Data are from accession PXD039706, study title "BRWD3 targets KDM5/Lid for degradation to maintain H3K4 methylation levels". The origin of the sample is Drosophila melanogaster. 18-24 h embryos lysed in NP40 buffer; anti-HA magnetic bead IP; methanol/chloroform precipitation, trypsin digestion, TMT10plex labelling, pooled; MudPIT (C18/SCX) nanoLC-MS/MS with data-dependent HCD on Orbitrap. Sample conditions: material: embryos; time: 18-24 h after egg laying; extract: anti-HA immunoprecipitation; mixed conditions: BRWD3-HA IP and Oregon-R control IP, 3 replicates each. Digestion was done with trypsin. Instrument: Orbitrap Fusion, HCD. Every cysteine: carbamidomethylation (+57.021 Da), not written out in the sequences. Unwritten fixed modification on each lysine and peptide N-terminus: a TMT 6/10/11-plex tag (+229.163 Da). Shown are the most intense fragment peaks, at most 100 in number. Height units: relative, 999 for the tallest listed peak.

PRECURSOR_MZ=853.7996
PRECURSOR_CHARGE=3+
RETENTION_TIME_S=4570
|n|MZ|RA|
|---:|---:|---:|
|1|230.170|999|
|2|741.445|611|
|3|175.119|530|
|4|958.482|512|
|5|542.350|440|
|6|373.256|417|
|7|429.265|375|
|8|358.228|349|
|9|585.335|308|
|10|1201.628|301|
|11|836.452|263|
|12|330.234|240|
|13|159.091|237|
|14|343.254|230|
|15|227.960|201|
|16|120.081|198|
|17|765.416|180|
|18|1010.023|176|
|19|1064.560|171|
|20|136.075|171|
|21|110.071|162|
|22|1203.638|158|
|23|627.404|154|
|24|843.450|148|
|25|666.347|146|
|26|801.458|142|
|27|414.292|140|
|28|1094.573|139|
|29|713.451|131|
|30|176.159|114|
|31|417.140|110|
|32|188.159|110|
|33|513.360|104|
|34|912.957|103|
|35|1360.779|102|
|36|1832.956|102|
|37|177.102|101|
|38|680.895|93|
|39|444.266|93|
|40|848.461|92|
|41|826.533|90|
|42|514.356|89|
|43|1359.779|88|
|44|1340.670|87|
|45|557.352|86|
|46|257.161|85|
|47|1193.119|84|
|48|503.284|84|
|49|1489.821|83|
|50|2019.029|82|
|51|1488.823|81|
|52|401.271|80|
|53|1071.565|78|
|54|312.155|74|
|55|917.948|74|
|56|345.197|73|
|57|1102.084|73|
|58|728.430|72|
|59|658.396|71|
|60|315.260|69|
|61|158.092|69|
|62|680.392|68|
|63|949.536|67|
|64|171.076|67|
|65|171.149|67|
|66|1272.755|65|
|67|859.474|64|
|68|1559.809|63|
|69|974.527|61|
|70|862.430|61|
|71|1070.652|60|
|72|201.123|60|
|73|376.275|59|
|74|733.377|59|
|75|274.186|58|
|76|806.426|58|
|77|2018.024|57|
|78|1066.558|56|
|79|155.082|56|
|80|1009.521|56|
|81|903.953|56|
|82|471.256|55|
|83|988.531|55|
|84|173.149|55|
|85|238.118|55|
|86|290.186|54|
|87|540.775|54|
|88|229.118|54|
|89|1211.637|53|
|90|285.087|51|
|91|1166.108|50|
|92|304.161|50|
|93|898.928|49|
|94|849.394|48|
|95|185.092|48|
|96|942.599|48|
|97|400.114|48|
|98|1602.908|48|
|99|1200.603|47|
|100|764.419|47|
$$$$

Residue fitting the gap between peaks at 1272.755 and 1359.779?
For a gap of 87.024, the match is serine (S), with residue mass 87.032.

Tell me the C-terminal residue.
It is arginine (R).

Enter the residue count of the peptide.
The peptide has 18 residues.

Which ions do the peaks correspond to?
175.12 y1 | 274.19 y2 | 373.26 y3 | 585.34 y5 | 942.60 y6 | 1070.65 y7 | 1272.76 y9 | 1359.78 y10 | 680.39 y10(2+) | 1488.82 y11 | 801.46 y12(2+) | 2018.02 y15 | 1009.52 y15(2+) | 358.23 b1 | 429.27 b2 | 542.35 b3 | 728.43 b4 | 843.45 b5 | 958.48 b6 | 1071.57 b7 | 1200.60 b8 | 158.09 y1-NH3 | 257.16 y2-NH3 | 471.26 y4-NH3 | 330.23 a1 | 401.27 a2 | 514.36 a3 | 312.16 internal-PDV | 417.14 internal-WDD | 159.09 immonium W | 230.17 intact tag | 680.90 y10(2+) isotope | 1360.78 y10 isotope | 1489.82 y11 isotope | 2019.03 y15 isotope

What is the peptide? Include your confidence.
{"QAIWDDIESTTQKPDVVR": "99%"}